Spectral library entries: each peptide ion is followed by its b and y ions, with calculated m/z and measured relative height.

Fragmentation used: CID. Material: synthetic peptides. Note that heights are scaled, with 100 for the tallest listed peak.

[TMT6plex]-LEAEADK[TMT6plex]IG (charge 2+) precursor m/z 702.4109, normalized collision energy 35
343.254 11 b1
472.297 25 b2
543.334 11 b3
546.381 88 y3
608.353 47 b7 2+
661.408 7 y4
664.895 50 b8 2+
672.377 23 b4
732.445 18 y5
743.414 8 b5
858.441 100 b6
861.488 12 y6
932.525 27 y7
1061.568 22 y8

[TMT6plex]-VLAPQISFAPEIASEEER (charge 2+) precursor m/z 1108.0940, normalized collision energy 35
329.239 15 b1
433.204 2 y3
442.323 44 b2
513.360 73 b3
610.413 2 b4
649.279 6 y5
720.316 8 y6
738.471 14 b5
739.362 6 y13 2+
833.400 15 y7
851.555 24 b6
887.436 1 y16 2+
938.587 12 b7
962.443 2 y8
1059.495 52 y9
1085.656 14 b8
1130.532 20 y10
1156.693 34 b9
1277.601 15 y11
1364.633 40 y12
1382.788 9 b11
1477.717 12 y13
1495.872 5 b12
1566.909 3 b13
1605.776 2 y14
1702.828 100 y15
1773.865 22 y16
1782.984 2 b15
1886.949 18 y17
1912.026 3 b16

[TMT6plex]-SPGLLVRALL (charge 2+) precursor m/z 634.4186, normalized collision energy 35
316.223 3 y3
317.202 26 b1
471.276 3 b3
472.324 4 y4
476.811 31 b7 2+
512.329 11 b8 2+
568.871 31 b9 2+
571.393 5 y5
584.361 26 b4
684.477 5 y6
697.445 29 b5
796.513 12 b6
797.561 5 y7
854.582 4 y8
951.635 100 y9
952.614 7 b7

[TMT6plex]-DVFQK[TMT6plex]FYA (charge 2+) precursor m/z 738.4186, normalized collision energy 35
345.197 97 b1
400.187 17 y3
443.255 6 y5 2+
444.266 67 b2
591.334 64 b3
612.363 2 b6 2+
693.895 1 b7 2+
719.393 89 b4
757.445 98 y4
885.503 61 y5
1032.572 100 y6
1076.651 22 b5
1131.640 48 y7

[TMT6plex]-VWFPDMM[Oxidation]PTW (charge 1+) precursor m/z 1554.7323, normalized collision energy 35
515.318 26 b2
662.386 78 b3
759.439 3 b4
874.466 100 b5
893.353 34 y7
1005.507 44 b6
1040.422 12 y8
1152.542 59 b7
1226.501 8 y9
1350.642 10 b9

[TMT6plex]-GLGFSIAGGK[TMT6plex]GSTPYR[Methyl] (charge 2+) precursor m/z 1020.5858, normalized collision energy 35
352.198 1 y2
400.276 9 b2
449.251 16 y3
457.297 10 b3
550.298 4 y4
554.819 1 y8 2+
583.330 3 y9 2+
604.366 17 b4
618.849 11 y10 2+
637.330 2 y5
673.913 12 b10 2+
675.391 4 y11 2+
691.398 35 b5
694.352 14 y6
702.424 3 b11 2+
718.907 11 y12 2+
745.940 12 b12 2+
792.441 6 y13 2+
796.464 27 b13 2+
804.482 28 b6
820.952 15 y14 2+
875.519 43 b7
877.494 20 y15 2+
926.522 24 b15 2+
932.540 12 b8
989.562 100 b9
1051.610 6 y7
1108.631 13 y8
1165.653 51 y9
1236.690 54 y10
1346.820 17 b10
1349.774 15 y11
1403.841 7 b11
1436.806 20 y12
1490.873 11 b12
1583.874 6 y13
1591.921 14 b13
1640.896 19 y14
1753.980 4 y15
1852.037 7 b15

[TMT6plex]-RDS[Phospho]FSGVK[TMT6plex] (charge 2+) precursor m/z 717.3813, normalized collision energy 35
376.276 1 y1
501.298 2 b2
619.398 3 y4
668.297 100 b3
933.464 2 y6

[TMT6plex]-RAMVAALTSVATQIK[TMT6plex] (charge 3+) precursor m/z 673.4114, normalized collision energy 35
359.737 2 y4 2+
376.276 60 y1
386.271 9 b1
415.249 7 b6 2+
457.308 4 b2
471.791 16 b7 2+
488.305 9 y7 2+
489.360 62 y2
522.315 20 b8 2+
565.831 27 b9 2+
588.349 7 b3
595.371 4 y9 2+
615.366 29 b10 2+
617.418 31 y3
630.890 9 y10 2+
650.884 100 b11 2+
687.417 7 b4
701.408 38 b12 2+
718.466 38 y4
758.454 4 b5
765.437 100 b13 2+
789.503 42 y5
816.981 2 y14 2+
821.979 87 b14 2+
829.492 7 b6
888.572 16 y6
942.576 7 b7
975.604 4 y7
1043.623 4 b8
1076.651 2 y8
1130.655 4 b9
1189.735 7 y9
1229.724 4 b10
1300.761 4 b11

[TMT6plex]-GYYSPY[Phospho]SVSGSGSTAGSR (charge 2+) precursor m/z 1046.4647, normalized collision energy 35
319.172 3 y3
390.210 6 y4
450.255 27 b2
491.257 7 y5
578.289 5 y6
613.318 59 b3
635.311 11 y7
648.267 2 y13 2+
696.793 1 y14 2+
700.350 100 b4
722.343 8 y8
779.364 22 y9
797.403 4 b5
866.396 36 y10
903.373 1 y17 2+
965.465 14 y11
1052.497 7 y12
1127.465 3 b7
1226.533 13 b8
1295.526 18 y13
1313.565 6 b9
1370.587 3 b10
1392.579 87 y14
1457.619 1 b11
1479.611 39 y15
1514.640 3 b12
1642.674 9 y16
1773.757 2 b15
1805.738 4 y17
1830.778 1 b16
1917.811 4 b17